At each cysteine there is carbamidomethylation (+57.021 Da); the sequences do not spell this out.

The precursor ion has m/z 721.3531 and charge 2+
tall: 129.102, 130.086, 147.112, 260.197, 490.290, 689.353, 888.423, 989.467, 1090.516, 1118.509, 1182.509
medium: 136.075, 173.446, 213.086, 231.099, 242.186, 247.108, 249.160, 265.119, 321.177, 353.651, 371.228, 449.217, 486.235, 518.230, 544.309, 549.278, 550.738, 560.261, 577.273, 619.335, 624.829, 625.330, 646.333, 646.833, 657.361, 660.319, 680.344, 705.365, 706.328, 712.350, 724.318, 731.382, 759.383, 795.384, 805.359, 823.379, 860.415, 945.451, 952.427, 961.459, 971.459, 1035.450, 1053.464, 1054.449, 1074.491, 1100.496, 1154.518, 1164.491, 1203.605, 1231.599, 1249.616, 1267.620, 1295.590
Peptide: EYRQM[Oxidation]VETELK
Probability correct: 99%
Intensity explained: 74%
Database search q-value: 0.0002
Protein's organism: Mus musculus
Neutral mass: 1440.692 Da
Residues the ladder does not order: E1-R3
Marked peaks:
147.112	y1+ +K
260.197	y2+ +L
490.290	y4+ +TE
619.335	y5+ +E
449.217	b3+ +EYR
577.273	b4+ +Q
724.318	b5+ +M[Oxidation]
823.379	b6+ +V
952.427	b7+ +E
1053.464	b8+ +T
1182.509	b9+ +E
1295.590	b10+ +L
129.102	y1-H2O+
130.086	y1-NH3+
242.186	y2-H2O+
371.228	y3-H2O+
353.651	b5-H2O++
759.383	b6-CH4SO+
805.359	b6-H2O+
888.423	b7-CH4SO+
989.467	b8-CH4SO+
1035.450	b8-H2O+
518.230	b8-H2O++
1118.509	b9-CH4SO+
1164.491	b9-H2O+
1231.599	b10-CH4SO+
265.119	a2+
549.278	a4+
795.384	a6+
1154.518	a9+
689.353	p-CH4SO++
712.350	p-H2O++
213.086	int. ET-H2O
231.099	int. ET
136.075	immonium Y

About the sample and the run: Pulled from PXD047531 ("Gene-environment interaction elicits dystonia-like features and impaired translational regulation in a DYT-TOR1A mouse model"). Organism of origin: Mus musculus. Proteolysis: trypsin. Recorded with HCD fragmentation (instrument: Orbitrap Fusion).